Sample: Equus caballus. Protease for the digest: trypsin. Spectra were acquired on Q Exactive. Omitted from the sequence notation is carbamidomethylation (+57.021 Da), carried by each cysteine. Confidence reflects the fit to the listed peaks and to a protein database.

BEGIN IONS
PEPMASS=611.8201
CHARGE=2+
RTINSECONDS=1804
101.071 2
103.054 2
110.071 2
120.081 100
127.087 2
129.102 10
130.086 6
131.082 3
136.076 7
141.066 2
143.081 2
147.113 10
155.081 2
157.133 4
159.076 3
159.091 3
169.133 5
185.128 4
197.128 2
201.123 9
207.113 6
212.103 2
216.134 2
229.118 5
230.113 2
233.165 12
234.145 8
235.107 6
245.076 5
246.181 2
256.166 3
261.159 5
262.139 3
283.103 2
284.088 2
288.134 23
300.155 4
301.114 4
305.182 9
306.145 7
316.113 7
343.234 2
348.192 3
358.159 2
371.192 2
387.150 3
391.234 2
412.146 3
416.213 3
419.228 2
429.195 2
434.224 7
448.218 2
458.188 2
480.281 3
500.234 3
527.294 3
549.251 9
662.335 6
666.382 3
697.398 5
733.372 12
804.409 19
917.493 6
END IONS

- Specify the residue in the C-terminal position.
  Lysine, i.e. K.

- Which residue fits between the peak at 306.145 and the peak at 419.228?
  A residue mass of 113.084, that of leucine or isoleucine (L/I), matches the observed gap of 113.083.

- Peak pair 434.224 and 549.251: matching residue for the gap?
  The two peaks differ by 115.027; this matches aspartate (D), residue mass 115.027.

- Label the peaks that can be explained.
  120.08  imm. F
129.10  y1-H2O
130.09  y1-NH3
131.08  a2
141.07  b2-H2O
143.08  int. AA
147.11  y1
157.13  int. LA-CO
159.08  b2
185.13  int. LA
201.12  int. ID-CO
207.11  int. SF-CO
216.13  y2-H2O
229.12  int. ID
233.17  int. FL-CO
234.15  y2
235.11  int. SF
245.08  int. DE
256.17  int. LAA
261.16  int. FL
288.13  b3-H2O
300.16  int. AID
305.18  y3
306.15  b3
316.11  int. DEA
348.19  int. SFL
358.16  int. IDE
371.19  int. AAID
391.23  a4
416.21  y4-H2O
419.23  b4
429.20  int. AIDE
434.22  y4
549.25  y5
662.34  y6
733.37  y7
804.41  y8
917.49  y9

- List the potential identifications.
  1) ASFLAAIDEASK - very high

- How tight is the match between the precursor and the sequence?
  Theory gives m/z 611.8193; the error is then +1.2 ppm.